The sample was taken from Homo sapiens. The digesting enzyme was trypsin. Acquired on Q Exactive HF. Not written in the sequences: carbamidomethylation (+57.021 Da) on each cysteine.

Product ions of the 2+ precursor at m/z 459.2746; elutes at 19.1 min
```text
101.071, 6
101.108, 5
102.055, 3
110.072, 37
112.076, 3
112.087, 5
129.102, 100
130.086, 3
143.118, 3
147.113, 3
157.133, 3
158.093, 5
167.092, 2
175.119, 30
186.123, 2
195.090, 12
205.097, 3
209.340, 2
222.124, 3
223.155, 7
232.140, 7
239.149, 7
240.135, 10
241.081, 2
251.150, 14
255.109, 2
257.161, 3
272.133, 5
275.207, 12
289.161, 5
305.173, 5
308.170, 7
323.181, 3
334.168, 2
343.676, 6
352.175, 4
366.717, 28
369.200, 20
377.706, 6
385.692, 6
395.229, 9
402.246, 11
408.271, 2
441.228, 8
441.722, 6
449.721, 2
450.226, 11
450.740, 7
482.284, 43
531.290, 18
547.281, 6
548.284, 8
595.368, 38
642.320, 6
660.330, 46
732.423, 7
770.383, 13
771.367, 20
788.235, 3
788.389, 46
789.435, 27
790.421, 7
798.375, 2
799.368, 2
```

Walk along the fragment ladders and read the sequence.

For the precursor at m/z 459.2746 in charge state 2+, the neutral mass is 916.535 Da.

y ladder as read from the C-terminus, with water plus a proton (19.018) as the base:
y1 175.119: +156.101 = R
y2 232.140: +57.021 = G
y3 369.200: +137.060 = H
y4 482.284: +113.084 = L/I
y5 595.368: +113.084 = L/I
y6 732.423: +137.055 = H
Final y -> MH+: 185.12 = tentatively G + K, order unknown

Beginning at a proton (1.007), read the b ions from the N-terminus:
b2 186.123: +185.116 = tentatively G + K, order unknown
b3 323.181: +137.058 = H

What the steps support is <gap 185.116>HLLHGR; they leave the rest open. L = Leu or Ile.

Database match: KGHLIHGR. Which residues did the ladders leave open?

The gap of 185.116 is KG, calculated 185.116.
The whole peptide comes to 916.536 Da, against 916.535 measured.

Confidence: 99%
Interpreted peaks: 101.108 a1, 110.072 Imm-H, 112.087 Imm-R-17, 158.093 y1-17, 175.119 y1, 186.123 b2, 232.140 y2, 305.173 b3-18, 308.170 internal GHL, 323.181 b3, 352.175 y3-17, 366.717 y6(2+), 369.200 y3, 395.229 y7(2+), 482.284 y4, 595.368 y5, 732.423 y6